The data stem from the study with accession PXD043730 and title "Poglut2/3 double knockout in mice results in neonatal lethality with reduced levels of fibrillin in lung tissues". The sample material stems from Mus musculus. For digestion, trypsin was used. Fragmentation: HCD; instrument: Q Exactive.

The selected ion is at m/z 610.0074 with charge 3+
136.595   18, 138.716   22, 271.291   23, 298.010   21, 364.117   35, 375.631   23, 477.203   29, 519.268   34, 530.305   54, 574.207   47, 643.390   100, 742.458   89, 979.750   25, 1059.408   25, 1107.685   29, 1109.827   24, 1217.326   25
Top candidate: SEM[Oxidation]LPLQGTLVIQNLR
Probability correct: 90%
Chemical formula: C79H138N22O25S
Mass error: +4.3 ppm
Matched intensity: 49%
Species: Mus musculus
Neutral mass: 1827.000 Da
Stretches of unproven order: S1-M3, P5-L10, Q13-R16
Assignments: y5 (643.390), y6 (742.458), y4 (530.305), b3 (364.117), b4 (477.203)